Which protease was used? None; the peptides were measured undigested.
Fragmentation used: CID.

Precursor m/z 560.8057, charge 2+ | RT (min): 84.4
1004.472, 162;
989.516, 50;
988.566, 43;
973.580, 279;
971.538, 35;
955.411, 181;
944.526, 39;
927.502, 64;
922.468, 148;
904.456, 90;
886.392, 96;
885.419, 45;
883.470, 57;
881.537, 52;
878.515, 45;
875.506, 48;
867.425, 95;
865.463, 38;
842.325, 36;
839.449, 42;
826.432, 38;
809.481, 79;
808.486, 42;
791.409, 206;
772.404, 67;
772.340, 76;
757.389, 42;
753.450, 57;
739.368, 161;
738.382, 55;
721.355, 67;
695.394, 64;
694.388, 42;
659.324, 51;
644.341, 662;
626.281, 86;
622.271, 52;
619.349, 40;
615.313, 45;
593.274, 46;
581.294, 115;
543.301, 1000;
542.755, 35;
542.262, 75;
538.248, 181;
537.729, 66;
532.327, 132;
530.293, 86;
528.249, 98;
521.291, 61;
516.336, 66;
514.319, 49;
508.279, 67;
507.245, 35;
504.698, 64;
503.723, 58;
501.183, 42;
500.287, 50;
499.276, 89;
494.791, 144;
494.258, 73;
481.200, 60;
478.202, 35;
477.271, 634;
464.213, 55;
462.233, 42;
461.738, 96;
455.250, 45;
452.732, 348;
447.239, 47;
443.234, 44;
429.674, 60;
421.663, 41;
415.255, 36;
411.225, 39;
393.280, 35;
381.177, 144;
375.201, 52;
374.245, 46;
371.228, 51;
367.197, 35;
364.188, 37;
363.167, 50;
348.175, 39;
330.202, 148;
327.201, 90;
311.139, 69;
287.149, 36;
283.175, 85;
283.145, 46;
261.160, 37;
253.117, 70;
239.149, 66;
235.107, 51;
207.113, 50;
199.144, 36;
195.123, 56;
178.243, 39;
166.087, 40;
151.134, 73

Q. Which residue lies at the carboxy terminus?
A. L/I, that is, leucine or isoleucine.

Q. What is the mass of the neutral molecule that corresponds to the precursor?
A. 1119.597 Da; that is (m/z − 1.00728) times 2.

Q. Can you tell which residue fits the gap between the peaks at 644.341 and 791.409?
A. Here the gap is 147.068, a match for phenylalanine (F) with its residue mass of 147.068.

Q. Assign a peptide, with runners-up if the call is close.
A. {"VVPSGGFFPTI": "firm"}

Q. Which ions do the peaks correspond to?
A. 330.202: y3, 477.271: y4, 738.382: y7, 922.468: y9, 199.144: b2, 644.341: b7, 791.409: b8, 989.516: b10, 904.456: y9-H2O, 593.274: internal PSGGFF

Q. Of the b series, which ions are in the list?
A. b2, b7, b8 and b10.

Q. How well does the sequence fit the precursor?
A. A theoretical m/z of 560.8055 puts the error at +0.4 ppm.

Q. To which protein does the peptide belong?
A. SPRY domain-containing protein 3 (SPRYD3, Q8NCJ5), residues 414 to 424.